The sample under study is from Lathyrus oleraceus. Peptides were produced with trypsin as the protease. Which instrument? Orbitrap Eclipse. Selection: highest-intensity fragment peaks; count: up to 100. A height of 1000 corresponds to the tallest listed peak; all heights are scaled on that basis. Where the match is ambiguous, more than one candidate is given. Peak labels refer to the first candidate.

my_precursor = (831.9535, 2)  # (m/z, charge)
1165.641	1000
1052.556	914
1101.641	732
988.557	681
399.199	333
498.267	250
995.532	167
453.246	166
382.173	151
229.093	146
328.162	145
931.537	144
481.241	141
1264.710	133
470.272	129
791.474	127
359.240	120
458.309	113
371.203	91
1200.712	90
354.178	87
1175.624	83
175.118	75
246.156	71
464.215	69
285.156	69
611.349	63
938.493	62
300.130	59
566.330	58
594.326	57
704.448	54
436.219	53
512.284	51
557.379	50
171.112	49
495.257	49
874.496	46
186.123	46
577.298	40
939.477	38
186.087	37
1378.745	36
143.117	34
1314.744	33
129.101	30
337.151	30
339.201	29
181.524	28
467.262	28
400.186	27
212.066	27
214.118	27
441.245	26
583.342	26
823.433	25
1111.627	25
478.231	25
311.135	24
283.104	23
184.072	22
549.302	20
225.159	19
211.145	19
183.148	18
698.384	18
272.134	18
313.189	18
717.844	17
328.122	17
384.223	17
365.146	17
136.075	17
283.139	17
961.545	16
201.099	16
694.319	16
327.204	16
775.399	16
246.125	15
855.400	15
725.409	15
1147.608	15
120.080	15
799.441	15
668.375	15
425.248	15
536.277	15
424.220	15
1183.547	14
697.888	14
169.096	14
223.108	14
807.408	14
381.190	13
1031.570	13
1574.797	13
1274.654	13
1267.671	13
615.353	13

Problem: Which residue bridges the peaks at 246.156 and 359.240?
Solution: With a residue mass of 113.084, leucine or isoleucine (L/I) matches the gap of 113.084.

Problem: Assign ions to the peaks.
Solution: 120.08 imm. F | 143.12 a(2) | 171.11 b(2) | 175.12 y(1) | 186.09 internal AN | 186.12 internal NV-CO | 201.10 internal NN-CO | 214.12 internal NV | 229.09 internal NN | 246.16 y(2) | 285.16 b(3) | 300.13 internal ANN | 327.20 internal NVL | 328.16 internal NNV | 359.24 y(3) | 371.20 a(4) | 381.19 b(4)-H2O | 382.17 b(4)-NH3 | 384.22 internal NVLG | 399.20 b(4) | 441.25 internal NNVL | 458.31 y(4) | 470.27 a(5) | 481.24 b(5)-NH3 | 498.27 b(5) | 557.38 y(5) | 594.33 b(6)-NH3 | 611.35 b(6) | 668.38 b(7) | 704.45 y(6) | 791.47 y(7) | 823.43 parent-NH3++ | 855.40 b(9)-NH3 | 931.54 y(9)-CH4SO | 988.56 y(10)-CH4SO | 995.53 y(9) | 1052.56 y(10) | 1101.64 y(11)-CH4SO | 1165.64 y(11) | 1200.71 y(12)-CH4SO | 1264.71 y(12) | 1314.74 y(13)-CH4SO | 1378.75 y(13)

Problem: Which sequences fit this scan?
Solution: VANNVLGGM[+15.9949]SFVVLAR [confident, 99%]

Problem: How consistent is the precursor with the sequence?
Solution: The m/z should be 831.9534 in theory, so the error is +0.1 ppm.

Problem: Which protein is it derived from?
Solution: Cis-prenyltransferase (KIW84_033875, A0A9D4XXT6, Pisum sativum), residues 238 to 253.

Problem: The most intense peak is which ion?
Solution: That peak, m/z 1165.641, is y(11): the last 11 residues (LGGMSFVVLAR), charge 1+.